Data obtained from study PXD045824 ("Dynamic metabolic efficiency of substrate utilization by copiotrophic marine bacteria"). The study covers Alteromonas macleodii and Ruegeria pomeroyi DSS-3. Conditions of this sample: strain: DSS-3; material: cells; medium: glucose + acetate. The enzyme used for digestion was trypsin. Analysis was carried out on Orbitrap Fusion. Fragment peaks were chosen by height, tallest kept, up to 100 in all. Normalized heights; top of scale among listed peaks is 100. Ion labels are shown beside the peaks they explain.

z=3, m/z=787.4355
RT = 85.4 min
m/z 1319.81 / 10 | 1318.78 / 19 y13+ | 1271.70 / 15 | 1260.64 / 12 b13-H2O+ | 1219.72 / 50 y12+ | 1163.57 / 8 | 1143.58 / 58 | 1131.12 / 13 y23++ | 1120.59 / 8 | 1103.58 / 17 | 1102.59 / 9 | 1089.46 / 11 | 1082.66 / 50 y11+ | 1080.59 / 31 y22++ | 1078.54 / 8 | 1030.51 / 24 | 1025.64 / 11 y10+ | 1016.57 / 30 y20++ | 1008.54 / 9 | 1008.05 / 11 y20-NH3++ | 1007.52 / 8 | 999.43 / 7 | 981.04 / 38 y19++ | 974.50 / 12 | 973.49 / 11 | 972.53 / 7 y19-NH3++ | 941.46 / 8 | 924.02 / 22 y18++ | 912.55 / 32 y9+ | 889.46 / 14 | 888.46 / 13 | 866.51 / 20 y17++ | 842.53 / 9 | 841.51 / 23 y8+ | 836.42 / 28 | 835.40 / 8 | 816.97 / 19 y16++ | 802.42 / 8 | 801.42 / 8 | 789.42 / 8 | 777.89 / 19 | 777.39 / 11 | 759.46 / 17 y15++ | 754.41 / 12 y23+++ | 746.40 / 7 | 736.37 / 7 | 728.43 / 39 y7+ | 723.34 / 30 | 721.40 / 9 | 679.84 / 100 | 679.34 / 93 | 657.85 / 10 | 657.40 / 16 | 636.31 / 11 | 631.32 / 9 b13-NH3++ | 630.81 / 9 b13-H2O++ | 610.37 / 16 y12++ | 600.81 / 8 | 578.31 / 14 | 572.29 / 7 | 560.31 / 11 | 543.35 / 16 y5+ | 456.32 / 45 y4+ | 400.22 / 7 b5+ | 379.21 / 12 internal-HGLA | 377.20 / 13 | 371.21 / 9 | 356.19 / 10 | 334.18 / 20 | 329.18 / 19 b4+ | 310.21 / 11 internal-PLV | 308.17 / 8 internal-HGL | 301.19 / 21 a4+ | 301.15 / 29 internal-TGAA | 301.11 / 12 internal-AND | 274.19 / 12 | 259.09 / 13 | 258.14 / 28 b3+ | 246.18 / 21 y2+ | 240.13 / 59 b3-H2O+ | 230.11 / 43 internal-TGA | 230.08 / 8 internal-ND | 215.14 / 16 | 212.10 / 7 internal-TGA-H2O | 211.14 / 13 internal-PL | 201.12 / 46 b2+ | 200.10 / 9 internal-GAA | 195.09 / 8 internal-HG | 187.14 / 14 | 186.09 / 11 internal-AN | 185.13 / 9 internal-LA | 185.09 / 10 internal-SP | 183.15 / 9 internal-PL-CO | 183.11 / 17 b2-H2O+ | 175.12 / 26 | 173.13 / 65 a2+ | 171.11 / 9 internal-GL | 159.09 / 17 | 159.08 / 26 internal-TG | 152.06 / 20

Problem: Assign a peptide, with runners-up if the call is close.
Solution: VTGAANDVDAKVHGLAIANSPLVK (very strong)